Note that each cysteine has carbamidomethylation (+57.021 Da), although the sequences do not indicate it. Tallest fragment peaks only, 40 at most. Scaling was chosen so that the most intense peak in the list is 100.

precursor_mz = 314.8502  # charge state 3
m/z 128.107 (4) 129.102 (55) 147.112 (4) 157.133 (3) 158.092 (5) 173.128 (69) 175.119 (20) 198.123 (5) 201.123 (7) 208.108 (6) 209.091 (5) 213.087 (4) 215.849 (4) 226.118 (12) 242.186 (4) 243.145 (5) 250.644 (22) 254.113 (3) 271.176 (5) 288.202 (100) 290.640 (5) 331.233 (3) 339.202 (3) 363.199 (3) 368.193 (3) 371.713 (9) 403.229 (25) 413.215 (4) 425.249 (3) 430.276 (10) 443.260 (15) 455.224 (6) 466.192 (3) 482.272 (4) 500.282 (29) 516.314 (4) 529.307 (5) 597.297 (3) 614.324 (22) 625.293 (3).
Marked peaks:
mz,ion
158.092,y1-17
173.128,a2
175.119,y1
201.123,b2
213.087,int PD
242.186,int LK
243.145,int KN
250.644,y4^2
271.176,y2-17
288.202,y2
363.199,y6-17^2
371.713,y6^2
403.229,y3
425.249,b4-18
443.260,b4
455.224,int KNPD
482.272,y4-18
500.282,y4
597.297,y5-17
614.324,y5
Assignment: SLKNPDLR
Confidence in the match: near certain, 99%
Modifications: none
Molecular formula: C40H71N13O13
Calculated mass: 941.5294 Da
Precursor error: -0.7 ppm
Matched intensity: 72%
Observed mass: 941.529 Da

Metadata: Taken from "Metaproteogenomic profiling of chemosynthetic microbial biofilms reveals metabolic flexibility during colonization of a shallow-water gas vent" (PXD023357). Conditions of this sample: organism: microbial mat metagenome (Epsilon- and Gammaproteobacteria); material: filamentous microbial biofilm; setting: shallow-water marine gas vent, about 3 m depth; extract: total protein, Laemmli buffer and urea, in-gel trypsin digest; method: label-free nanoLC-MS/MS, C18, Q Exactive HF, data-dependent acquisition. Cleaved with trypsin.